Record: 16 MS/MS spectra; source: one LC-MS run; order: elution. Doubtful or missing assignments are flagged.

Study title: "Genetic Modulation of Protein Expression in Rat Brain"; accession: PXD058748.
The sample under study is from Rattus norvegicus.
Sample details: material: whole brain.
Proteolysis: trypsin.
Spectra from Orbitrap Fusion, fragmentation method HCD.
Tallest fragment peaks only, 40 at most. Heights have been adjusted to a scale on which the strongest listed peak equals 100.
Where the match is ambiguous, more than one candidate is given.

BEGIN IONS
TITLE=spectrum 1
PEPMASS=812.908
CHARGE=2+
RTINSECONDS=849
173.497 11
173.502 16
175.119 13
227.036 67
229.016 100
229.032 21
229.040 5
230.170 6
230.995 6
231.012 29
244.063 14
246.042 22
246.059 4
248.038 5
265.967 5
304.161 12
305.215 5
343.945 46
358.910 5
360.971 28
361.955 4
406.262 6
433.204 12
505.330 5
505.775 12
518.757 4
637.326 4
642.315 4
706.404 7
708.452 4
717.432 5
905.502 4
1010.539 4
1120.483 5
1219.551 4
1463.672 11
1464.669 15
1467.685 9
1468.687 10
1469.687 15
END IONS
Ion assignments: 175.12 [y1], 304.16 [y2], 433.20 [y3], 1120.48 [y10], 1219.55 [y11], 406.26 [b1], 505.33 [b2], 706.40 [b4], 905.50 [b6], 305.22 [cleaved tag]
Top candidate: (tmtpro)-TVSNAQTADEER, probability 90%
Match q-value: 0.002; Protein: Melanin-concentrating hormone receptor 1 (Mchr1, P97639); Species: Rattus norvegicus; Measured neutral mass: 1623.801 Da

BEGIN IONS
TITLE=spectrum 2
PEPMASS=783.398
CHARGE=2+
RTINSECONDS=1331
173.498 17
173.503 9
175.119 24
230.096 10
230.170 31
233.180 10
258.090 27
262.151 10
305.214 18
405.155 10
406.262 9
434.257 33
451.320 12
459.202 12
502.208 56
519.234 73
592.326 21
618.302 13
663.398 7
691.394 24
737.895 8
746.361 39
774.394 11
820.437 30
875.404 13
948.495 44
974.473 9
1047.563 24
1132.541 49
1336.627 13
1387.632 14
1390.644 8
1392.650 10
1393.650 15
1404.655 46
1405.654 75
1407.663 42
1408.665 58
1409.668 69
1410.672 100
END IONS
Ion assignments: 175.12 [y1], 262.15 [y2], 519.23 [y4], 618.30 [y5], 746.36 [y6], 875.40 [y7], 974.47 [y8], 1132.54 [y10], 434.26 [b1], 592.33 [b3], 691.39 [b4], 820.44 [b5], 948.50 [b6], 1047.56 [b7], 405.16 [y3-17], 502.21 [y4-17], 406.26 [a1], 663.40 [a4], 774.39 [prec-18^2], 230.10 [int. PC(cam)-28], 258.09 [int. PC(cam)], 305.21 [cleaved tag]
Top candidate: (tmtpro)-EGTVEQVPC(cam)SR, probability 99%
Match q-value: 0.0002; Protein: Rab proteins geranylgeranyltransferase component A 1 (Chm, P37727); Species: Rattus norvegicus; Measured neutral mass: 1564.781 Da

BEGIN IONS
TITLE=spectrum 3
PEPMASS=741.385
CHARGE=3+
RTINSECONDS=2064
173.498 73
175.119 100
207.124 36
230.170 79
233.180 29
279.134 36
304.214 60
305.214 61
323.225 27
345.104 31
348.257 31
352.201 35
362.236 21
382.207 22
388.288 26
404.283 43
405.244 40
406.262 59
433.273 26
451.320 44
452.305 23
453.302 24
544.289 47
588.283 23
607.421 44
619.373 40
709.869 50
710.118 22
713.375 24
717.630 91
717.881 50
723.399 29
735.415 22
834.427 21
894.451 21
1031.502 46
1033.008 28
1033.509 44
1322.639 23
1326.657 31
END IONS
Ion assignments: 175.12 [y1], 607.42 [y2], 304.21 [y2^2], 405.24 [y4^2], 544.29 [y6^2], 406.26 [b1], 619.37 [b4], 305.21 [cleaved tag]
Top candidate: (tmtpro)-TVGGIC(cam)QDYDSDK(tmtpro)R, probability 90%
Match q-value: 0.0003; Protein: Copine-6 (Cpne6, A6KH05); Species: Rattus norvegicus; Measured neutral mass: 2221.133 Da

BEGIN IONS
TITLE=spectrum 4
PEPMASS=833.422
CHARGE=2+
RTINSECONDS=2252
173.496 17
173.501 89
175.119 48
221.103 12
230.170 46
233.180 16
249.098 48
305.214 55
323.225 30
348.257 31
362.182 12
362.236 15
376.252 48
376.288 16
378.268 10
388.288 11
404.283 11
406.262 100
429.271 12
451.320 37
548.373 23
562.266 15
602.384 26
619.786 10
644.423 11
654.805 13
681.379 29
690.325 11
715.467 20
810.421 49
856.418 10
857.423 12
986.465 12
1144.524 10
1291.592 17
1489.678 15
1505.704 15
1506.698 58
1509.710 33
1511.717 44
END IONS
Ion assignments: 175.12 [y1], 681.38 [y6], 810.42 [y7], 376.25 [b1], 856.42 [b5], 348.26 [a1], 305.21 [cleaved tag]
Top candidate: (tmtpro)-AFSMDEHNAALR, probability 90%
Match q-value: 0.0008; Measured neutral mass: 1664.829 Da

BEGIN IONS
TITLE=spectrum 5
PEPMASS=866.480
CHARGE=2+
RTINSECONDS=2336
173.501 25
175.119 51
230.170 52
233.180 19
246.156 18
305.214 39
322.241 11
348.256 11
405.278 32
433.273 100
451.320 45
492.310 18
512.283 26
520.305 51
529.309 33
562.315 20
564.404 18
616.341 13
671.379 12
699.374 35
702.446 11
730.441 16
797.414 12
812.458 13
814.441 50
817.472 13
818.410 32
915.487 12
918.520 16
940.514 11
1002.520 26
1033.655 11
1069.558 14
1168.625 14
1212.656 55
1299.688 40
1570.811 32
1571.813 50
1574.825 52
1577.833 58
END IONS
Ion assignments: 175.12 [y1], 529.31 [y5], 616.34 [y6], 814.44 [y8], 915.49 [y9], 1002.52 [y10], 1212.66 [y12], 1299.69 [y13], 433.27 [b1], 520.31 [b2], 730.44 [b4], 817.47 [b5], 918.52 [b6], 512.28 [y5-17], 699.37 [y7-18], 797.41 [y8-17], 405.28 [a1], 492.31 [a2], 702.45 [a4], 305.21 [cleaved tag]
Top candidate: (tmtpro)-QSPISTPTSPGSLR, probability 99%
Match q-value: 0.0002; Protein: Neuronal migration protein doublecortin (Dcx, Q9ESI7); Species: Rattus norvegicus; Measured neutral mass: 1730.945 Da

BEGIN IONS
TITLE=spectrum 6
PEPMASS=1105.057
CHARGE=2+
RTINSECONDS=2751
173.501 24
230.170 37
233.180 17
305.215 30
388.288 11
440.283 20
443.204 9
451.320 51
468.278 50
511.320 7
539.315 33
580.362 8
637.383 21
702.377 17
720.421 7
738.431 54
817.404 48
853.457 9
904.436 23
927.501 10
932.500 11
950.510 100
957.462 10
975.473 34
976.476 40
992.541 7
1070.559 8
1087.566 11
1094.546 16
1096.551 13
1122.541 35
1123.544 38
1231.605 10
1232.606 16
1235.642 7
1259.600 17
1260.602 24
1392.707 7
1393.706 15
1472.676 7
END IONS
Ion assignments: 451.32 [y1], 580.36 [y2], 637.38 [y3], 738.43 [y4], 853.46 [y5], 950.51 [y6], 1087.57 [y7], 1392.71 [y10], 468.28 [b1], 539.32 [b2], 702.38 [b3], 817.40 [b4], 904.44 [b5], 975.47 [b6], 1122.54 [b7], 1259.60 [b8], 720.42 [y4-18], 932.50 [y6-18], 957.46 [b6-18], 440.28 [a1], 511.32 [a2], 1094.55 [a7], 1231.61 [a8], 1096.55 [prec-17^2], 443.20 [int. SAFH], 305.22 [cleaved tag], 976.48 [b6 M+1], 1123.54 [b7 M+1], 1260.60 [b8 M+1]
Top candidate: (tmtpro)-YAYDSAFHPDTGEK(tmtpro), probability 99%
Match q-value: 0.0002; Protein: Sideroflexin-1 (Sfxn1, Q63965); Species: Rattus norvegicus; Measured neutral mass: 2208.099 Da

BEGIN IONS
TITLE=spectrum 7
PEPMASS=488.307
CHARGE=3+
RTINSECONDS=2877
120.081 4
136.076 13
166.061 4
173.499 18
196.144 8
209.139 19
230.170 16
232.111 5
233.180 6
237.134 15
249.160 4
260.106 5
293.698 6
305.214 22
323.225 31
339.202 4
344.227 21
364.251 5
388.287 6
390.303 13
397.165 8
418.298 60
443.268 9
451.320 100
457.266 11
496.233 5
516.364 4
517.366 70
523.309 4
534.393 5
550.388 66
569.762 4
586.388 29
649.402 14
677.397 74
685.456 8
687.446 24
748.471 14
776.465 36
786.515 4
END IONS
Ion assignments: 451.32 [y1], 550.39 [y2], 687.45 [y3], 344.23 [y3^2], 786.52 [y4], 523.31 [y6^2], 418.30 [b1], 517.37 [b2], 677.40 [b3], 776.47 [b4], 457.27 [b5^2], 390.30 [a1], 649.40 [a3], 748.47 [a4], 209.14 [int. VH-28], 232.11 [int. VC(cam)-28], 237.13 [int. VH], 260.11 [int. VC(cam)], 397.17 [int. C(cam)VH], 496.23 [int. VC(cam)VH], 305.21 [cleaved tag]
Top candidate: (tmtpro)-LVC(cam)VHVK(tmtpro), probability 99%
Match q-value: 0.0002; Protein: Integrin alpha-7 (Itga7, Q63258); Species: Rattus norvegicus; Measured neutral mass: 1461.899 Da

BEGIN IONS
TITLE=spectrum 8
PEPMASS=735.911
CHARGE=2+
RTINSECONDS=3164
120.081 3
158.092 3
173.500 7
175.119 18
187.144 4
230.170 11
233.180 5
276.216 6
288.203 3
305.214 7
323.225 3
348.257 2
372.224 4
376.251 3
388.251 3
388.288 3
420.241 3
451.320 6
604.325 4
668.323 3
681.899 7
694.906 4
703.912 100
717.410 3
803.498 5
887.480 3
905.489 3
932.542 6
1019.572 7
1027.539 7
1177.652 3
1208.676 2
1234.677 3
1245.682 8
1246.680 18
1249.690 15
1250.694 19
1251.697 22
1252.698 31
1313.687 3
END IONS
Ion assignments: 175.12 [y1], 288.20 [y2], 803.50 [y7], 932.54 [y8], 1019.57 [y9], 668.32 [b3], 158.09 [y1-17], 372.22 [y3-17], 604.33 [b3-64], 717.41 [b4-64], 905.49 [b6-64], 703.91 [prec-64^2], 305.21 [cleaved tag]
Top candidate: (tmtpro)-M(ox)SELSTITLR, probability 90%
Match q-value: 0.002; Protein: Pituitary adenylate cyclase-activating polypeptide type I receptor (Adcyap1r1, P32215); Species: Rattus norvegicus; Measured neutral mass: 1469.807 Da

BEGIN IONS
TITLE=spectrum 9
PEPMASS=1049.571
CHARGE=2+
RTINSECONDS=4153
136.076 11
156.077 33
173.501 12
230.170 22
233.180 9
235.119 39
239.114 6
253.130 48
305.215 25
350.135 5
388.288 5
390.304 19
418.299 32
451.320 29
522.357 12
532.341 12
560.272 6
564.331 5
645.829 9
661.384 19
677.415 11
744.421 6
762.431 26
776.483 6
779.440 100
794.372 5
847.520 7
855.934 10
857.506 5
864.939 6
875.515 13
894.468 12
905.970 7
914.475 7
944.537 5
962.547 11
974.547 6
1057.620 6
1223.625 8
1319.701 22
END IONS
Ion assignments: 451.32 [y1], 522.36 [y2], 779.44 [y4], 894.47 [y5], 1223.63 [y8], 418.30 [b1], 532.34 [b2], 661.38 [b3], 762.43 [b4], 875.52 [b5], 962.55 [b6], 1319.70 [b9], 744.42 [b4-18], 857.51 [b5-18], 944.54 [b6-18], 1057.62 [b7-18], 390.30 [a1], 847.52 [a5], 305.22 [cleaved tag]
Top candidate: (tmtpro)-INETISLEDPC(cam)AK(tmtpro), probability 99%
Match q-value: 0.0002; Protein: Ran-binding protein 6 (Ranbp6, D4A634); Species: Rattus norvegicus; Measured neutral mass: 2097.127 Da

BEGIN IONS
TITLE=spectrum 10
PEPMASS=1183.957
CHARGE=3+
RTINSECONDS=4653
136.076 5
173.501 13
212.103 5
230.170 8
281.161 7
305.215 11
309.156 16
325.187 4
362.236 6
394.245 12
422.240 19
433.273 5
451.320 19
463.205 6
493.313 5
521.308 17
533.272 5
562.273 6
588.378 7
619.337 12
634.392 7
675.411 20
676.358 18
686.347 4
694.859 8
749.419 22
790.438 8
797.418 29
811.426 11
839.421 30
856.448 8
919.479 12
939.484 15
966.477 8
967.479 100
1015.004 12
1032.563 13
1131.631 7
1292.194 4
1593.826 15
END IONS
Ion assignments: 451.32 [y1], 588.38 [y2], 675.41 [y3], 790.44 [y4], 919.48 [y5], 1032.56 [y6], 1131.63 [y7], 1593.83 [y12], 797.42 [y12^2], 1292.19 [y21^2], 362.24 [b1], 433.27 [b2], 619.34 [b4], 676.36 [b5], 839.42 [b6], 967.48 [b7], 811.43 [a6], 939.48 [a7], 212.10 [int. PN], 309.16 [int. PPN], 325.19 [int. PNI], 422.24 [int. PPNI], 463.21 [int. PGGNH], 521.31 [int. PPNIV], 562.27 [int. PGGNHV], 634.39 [int. PPNIVL], 136.08 [Imm-Y], 305.22 [cleaved tag]
Top candidate: (tmtpro)-GAGEGYQPPNIVLDIQPGGNHVIEDSHK(tmtpro), probability 99%
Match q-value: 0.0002; Protein: Prolyl endopeptidase-like (Prepl, Q5HZA6); Species: Rattus norvegicus; Measured neutral mass: 3548.849 Da

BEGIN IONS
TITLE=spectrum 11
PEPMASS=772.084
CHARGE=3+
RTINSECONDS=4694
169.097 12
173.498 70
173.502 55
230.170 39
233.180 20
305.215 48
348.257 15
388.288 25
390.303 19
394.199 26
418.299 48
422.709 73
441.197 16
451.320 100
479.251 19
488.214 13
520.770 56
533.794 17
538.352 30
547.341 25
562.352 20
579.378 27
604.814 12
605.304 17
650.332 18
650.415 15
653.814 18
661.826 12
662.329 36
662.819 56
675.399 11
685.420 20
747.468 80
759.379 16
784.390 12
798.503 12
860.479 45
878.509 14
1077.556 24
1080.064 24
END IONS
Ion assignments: 451.32 [y1], 538.35 [y2], 685.42 [y3], 798.50 [y4], 650.33 [b3], 394.20 [b4^2], 422.71 [b5^2], 479.25 [b6^2], 520.77 [b7-18^2], 305.22 [cleaved tag]
Top candidate: (tmtpro)-SEEHGLTISEEIFSK(tmtpro), probability 99%
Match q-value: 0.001; Measured neutral mass: 2313.230 Da

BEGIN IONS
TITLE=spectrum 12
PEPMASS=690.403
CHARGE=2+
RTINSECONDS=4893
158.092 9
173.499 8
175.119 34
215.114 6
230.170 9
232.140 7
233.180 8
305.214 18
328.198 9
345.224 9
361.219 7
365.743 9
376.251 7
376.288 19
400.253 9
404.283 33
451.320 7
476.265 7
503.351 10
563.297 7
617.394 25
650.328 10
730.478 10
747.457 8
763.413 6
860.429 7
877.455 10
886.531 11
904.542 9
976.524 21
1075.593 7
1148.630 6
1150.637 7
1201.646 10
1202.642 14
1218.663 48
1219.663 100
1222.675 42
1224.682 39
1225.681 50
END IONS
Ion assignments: 175.12 [y1], 232.14 [y2], 345.22 [y3], 476.27 [y4], 563.30 [y5], 650.33 [y6], 763.41 [y7], 877.46 [y8], 976.52 [y9], 404.28 [b1], 503.35 [b2], 617.39 [b3], 730.48 [b4], 904.54 [b6], 158.09 [y1-17], 215.11 [y2-17], 328.20 [y3-17], 860.43 [y8-17], 886.53 [b6-18], 376.29 [a1], 305.21 [cleaved tag]
Top candidate: (tmtpro)-VVNISSMLGR, probability 99%
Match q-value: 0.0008; Protein: D-beta-hydroxybutyrate dehydrogenase, mitochondrial (Bdh1, P29147); Species: Rattus norvegicus; Measured neutral mass: 1378.791 Da

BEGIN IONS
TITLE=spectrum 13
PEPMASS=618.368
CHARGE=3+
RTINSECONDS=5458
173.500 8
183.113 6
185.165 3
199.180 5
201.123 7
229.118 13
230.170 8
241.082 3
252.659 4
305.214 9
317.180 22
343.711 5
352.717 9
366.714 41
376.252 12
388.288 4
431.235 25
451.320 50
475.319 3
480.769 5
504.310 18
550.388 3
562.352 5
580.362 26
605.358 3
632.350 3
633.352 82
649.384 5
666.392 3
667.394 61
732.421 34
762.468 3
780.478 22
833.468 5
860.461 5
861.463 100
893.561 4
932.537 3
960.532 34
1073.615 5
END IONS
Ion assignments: 451.32 [y1], 580.36 [y2], 667.39 [y3], 780.48 [y4], 893.56 [y5], 376.25 [b1], 504.31 [b2], 633.35 [b3], 732.42 [b4], 861.46 [b5], 960.53 [b6], 1073.62 [b7], 562.35 [y2-18], 649.38 [y3-18], 762.47 [y4-18], 666.39 [y9-18^2], 605.36 [a3], 833.47 [a5], 932.54 [a6], 183.11 [int. LS-18], 201.12 [int. LS], 229.12 [int. EV], 305.21 [cleaved tag]
Top candidate: (tmtpro)-AQEVEVLLSEK(tmtpro), probability 99%
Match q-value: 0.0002; Protein: GRIP1-associated protein 1 (Gripap1, Q9JHZ4); Species: Rattus norvegicus; Measured neutral mass: 1852.082 Da

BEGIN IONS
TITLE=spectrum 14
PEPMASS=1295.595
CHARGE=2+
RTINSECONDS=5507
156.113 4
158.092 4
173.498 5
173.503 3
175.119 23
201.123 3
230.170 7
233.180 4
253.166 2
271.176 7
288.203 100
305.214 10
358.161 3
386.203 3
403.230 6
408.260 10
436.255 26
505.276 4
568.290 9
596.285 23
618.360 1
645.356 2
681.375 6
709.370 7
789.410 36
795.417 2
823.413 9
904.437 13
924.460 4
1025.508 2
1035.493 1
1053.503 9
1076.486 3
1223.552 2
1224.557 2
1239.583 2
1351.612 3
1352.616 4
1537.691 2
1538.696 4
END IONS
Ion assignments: 175.12 [y1], 288.20 [y2], 403.23 [y3], 645.36 [y5], 789.41 [y7], 904.44 [y8], 1076.49 [y10], 1223.55 [y11], 1351.61 [y13], 1537.69 [y14], 436.26 [b1], 596.29 [b2], 709.37 [b3], 823.41 [b4], 924.46 [b5], 1053.50 [b6], 1239.58 [b7], 158.09 [y1-17], 271.18 [y2-17], 386.20 [y3-17], 1035.49 [b6-18], 408.26 [a1], 568.29 [a2], 681.38 [a3], 795.42 [a4], 1025.51 [a6], 201.12 [int. SL], 358.16 [int. LED], 305.21 [cleaved tag], 1224.56 [y11 M+1], 1352.62 [y13 M+1], 1538.70 [y14 M+1]
Top candidate: (tmtpro)-MC(cam)INTEWGAFGDDGSLEDIR, probability 99%
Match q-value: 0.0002; Protein: Hexokinase-1 (Hk1, P05708); Species: Rattus norvegicus; Measured neutral mass: 2589.175 Da

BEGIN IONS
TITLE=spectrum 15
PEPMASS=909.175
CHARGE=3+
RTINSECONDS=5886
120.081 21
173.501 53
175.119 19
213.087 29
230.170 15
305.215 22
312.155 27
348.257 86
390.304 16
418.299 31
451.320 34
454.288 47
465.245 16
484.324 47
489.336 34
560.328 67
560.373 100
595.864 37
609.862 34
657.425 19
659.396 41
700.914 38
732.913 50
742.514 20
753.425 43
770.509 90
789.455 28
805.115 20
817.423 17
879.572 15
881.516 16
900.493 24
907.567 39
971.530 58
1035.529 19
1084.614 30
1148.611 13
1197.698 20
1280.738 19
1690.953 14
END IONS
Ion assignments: 175.12 [y1], 817.42 [y7], 1035.53 [y9], 1148.61 [y10], 418.30 [b1], 489.34 [b2], 560.37 [b3], 657.43 [b4], 770.51 [b5], 907.57 [b6], 454.29 [b6^2], 560.33 [b8^2], 609.86 [b9^2], 659.40 [b10^2], 732.91 [b11^2], 789.46 [b12^2], 881.52 [b14^2], 484.32 [y4-64], 753.43 [y7-64], 900.49 [y8-64], 971.53 [y9-64], 1084.61 [y10-64], 1197.70 [y11-64], 390.30 [a1], 742.51 [a5], 879.57 [a6], 213.09 [int. PD], 312.16 [int. PDV], 120.08 [Imm-F], 305.22 [cleaved tag]
Top candidate: (tmtpro)-LAAPIHPDVVM(ox)LIAFPGDILM(ox)R, probability 98%
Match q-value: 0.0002; Measured neutral mass: 2724.503 Da

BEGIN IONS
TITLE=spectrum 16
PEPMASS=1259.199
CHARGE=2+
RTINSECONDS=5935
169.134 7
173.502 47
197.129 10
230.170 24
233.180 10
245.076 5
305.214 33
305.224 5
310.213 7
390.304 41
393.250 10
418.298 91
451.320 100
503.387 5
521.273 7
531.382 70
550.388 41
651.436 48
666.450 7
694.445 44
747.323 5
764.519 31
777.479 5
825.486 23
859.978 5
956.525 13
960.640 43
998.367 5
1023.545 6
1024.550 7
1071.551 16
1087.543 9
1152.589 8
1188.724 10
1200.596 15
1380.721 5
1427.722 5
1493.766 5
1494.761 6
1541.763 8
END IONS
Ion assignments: 451.32 [y1], 550.39 [y2], 651.44 [y3], 764.52 [y4], 960.64 [y6], 1188.72 [y8], 418.30 [b1], 531.38 [b2], 694.45 [b3], 825.49 [b4], 1087.54 [b6], 1023.55 [b6-64], 1152.59 [b7-64], 1493.77 [b10-64], 390.30 [a1], 503.39 [a2], 666.45 [a3], 169.13 [int. PV-28], 197.13 [int. PV], 245.08 [int. DE], 310.21 [int. PVL], 305.21 [cleaved tag], 1024.55 [b6-64 M+1], 1494.76 [b10-64 M+1]
Top candidate: (tmtpro)-ILYMM(ox)DEINNPVLTVK(tmtpro), probability 55%; alternatively (tmtpro)-ILYMMDEINNP(ox)VLTVK(tmtpro), probability 40%
The doubt is over which residue is modified.
Measured neutral mass: 2516.383 Da